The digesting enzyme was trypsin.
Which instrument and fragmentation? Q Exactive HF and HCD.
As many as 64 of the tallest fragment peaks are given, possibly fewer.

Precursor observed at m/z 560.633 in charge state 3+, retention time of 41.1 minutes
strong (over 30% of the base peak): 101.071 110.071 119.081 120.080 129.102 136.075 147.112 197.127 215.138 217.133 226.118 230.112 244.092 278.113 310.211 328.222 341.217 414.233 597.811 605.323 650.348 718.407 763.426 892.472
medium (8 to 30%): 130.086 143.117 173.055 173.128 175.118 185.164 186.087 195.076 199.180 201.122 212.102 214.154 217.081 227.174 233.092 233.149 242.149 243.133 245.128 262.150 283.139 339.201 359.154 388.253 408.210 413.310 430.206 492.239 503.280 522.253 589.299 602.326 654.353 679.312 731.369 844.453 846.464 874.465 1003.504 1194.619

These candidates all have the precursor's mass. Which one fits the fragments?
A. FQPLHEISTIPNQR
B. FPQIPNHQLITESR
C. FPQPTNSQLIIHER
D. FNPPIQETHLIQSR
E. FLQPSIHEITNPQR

Candidate B: FPQIPNHQLITESR.

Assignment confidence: almost certain
Explained peaks: immonium Q 101.07 | immonium H 110.07 | immonium F 120.08 | y1 175.12 | a2 217.13 | b2 245.13 | y2 262.15 | LIT-H2O internal 310.21 | LIT internal 328.22 | PQI internal 339.20 | y4 492.24 | y10-NH3++ 589.30 | y10++ 597.81 | y5 605.32 | y11++ 654.35 | y6 718.41 | y7 846.46 | y10 1194.62